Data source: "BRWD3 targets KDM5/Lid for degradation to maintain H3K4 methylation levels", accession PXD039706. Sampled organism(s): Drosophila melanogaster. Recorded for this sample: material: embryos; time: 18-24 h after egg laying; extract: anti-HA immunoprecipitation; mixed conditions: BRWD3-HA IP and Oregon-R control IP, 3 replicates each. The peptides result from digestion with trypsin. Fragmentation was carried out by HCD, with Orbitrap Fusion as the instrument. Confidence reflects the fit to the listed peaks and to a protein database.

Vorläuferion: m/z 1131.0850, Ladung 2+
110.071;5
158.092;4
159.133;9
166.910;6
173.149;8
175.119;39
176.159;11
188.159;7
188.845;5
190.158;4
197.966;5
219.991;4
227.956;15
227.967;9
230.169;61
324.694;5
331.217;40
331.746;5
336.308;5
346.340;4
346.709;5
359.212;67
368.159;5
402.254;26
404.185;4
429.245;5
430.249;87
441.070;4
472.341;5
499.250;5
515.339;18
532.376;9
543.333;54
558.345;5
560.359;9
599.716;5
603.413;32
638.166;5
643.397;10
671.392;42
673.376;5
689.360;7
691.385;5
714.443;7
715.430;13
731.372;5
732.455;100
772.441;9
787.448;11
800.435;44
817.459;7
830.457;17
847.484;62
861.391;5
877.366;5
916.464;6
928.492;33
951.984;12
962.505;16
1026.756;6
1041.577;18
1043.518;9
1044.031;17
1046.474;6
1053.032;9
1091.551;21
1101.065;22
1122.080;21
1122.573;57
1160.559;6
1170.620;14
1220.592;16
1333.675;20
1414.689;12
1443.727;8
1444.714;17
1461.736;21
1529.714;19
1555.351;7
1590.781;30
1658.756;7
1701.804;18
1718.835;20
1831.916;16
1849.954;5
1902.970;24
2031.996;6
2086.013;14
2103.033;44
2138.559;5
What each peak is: y1-NH3 at 158.092, y1 at 175.119, whole tag at 230.169, a1 at 331.217, b1 at 359.212, a2 at 402.254, b2 at 430.249, int LQEQ at 499.250, a3 at 515.339, y2 at 532.376, b3 at 543.333, int EAK(tmt) at 558.345, y3 at 603.413, a4 at 643.397, b4 at 671.392, y4-H2O at 714.443, y4-NH3 at 715.430, y10 2+ at 731.372, y4 at 732.455, a5 at 772.441, b5 at 800.435, y5-NH3 at 830.457, y5 at 847.484, y13 2+ at 916.464, b6 at 928.492, y14 2+ at 951.984, y6 at 962.505, b7 at 1041.577, b14 2+ at 1044.031, y7 at 1091.551, precursor-H2O 2+ at 1122.080, precursor-NH3 2+ at 1122.573, b8 at 1170.620, y8 at 1220.592, y9 at 1333.675, b10 at 1414.689, y10-H2O at 1443.727, y10-NH3 at 1444.714, y10 at 1461.736, b11 at 1529.714, y11 at 1590.781, b12 at 1658.756, y12-NH3 at 1701.804, y12 at 1718.835, y13 at 1831.916, y14 at 1902.970
Rank 1: (tmt)-EALQEQLEEDDEAK(tmt)R, near certain
Mods: a TMT 6/10/11-plex tag on the N-terminus and a TMT 6/10/11-plex tag on K14
Monoisotopic mass: 2260.1589 Da
Error: -1.5 ppm
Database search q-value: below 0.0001
Observed mass: 2260.155 Da